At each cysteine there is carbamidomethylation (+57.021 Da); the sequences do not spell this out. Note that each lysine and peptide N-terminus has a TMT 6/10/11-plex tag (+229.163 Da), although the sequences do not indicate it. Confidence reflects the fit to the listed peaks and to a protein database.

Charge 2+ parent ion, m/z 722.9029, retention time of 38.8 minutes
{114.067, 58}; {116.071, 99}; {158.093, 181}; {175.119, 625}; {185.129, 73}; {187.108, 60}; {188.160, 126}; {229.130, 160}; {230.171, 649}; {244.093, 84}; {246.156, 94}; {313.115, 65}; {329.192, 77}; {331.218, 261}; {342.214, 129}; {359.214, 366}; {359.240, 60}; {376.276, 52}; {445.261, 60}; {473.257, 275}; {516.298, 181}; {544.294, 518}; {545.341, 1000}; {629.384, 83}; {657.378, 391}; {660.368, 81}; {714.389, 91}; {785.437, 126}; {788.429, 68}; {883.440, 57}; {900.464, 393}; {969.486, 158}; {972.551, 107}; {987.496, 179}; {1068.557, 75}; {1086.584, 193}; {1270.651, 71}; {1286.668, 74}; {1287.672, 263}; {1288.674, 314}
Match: ENALQDSVLAR
Match confidence: 99%
Mods: only the fixed ones
Theoretical neutral mass: 1443.7884 Da
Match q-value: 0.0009
Protein match: Utrophin (Utrn, E9Q6R7)
Protein positions: 2474-2484
Precursor neutral mass: 1443.791 Da
Fragment annotation:
{114.067, 58} "unknown"; {116.071, 99} "unknown"; {158.093, 181} "y1-NH3"; {175.119, 625} "y1"; {185.129, 73} "internal AL"; {187.108, 60} "internal SV"; {188.160, 126} "unknown"; {229.130, 160} "y2-NH3"; {230.171, 649} "whole tag"; {244.093, 84} "internal QD"; {246.156, 94} "y2"; {313.115, 65} "unknown"; {329.192, 77} "unknown"; {331.218, 261} "a1"; {342.214, 129} "y3-NH3"; {359.214, 366} "b1"; {359.240, 60} "y3"; {376.276, 52} "unknown"; {445.261, 60} "a2"; {473.257, 275} "b2"; {516.298, 181} "a3"; {544.294, 518} "b3"; {545.341, 1000} "y5"; {629.384, 83} "a4"; {657.378, 391} "b4"; {660.368, 81} "y6"; {714.389, 91} "precursor-NH3++"; {785.437, 126} "b5"; {788.429, 68} "y7"; {883.440, 57} "b6-NH3"; {900.464, 393} "b6"; {969.486, 158} "b7-H2O"; {972.551, 107} "y9"; {987.496, 179} "b7"; {1068.557, 75} "b8-H2O"; {1086.584, 193} "unknown"; {1270.651, 71} "unknown"; {1286.668, 74} "unknown"; {1287.672, 263} "unknown"; {1288.674, 314} "unknown"

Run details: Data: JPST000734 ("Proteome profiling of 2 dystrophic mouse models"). Biological source: Mus musculus. Conditions of this sample: strain: C57BL/6 background; material: tibialis anterior muscle; health: mixed: healthy and Duchenne muscular dystrophy models; multiplexed genotypes: wild type, mdx, mdx52 (3 mice each); fraction: IEF fraction 32. The digest was prepared with trypsin. Spectra were acquired by HCD fragmentation; the instrument was Q Exactive.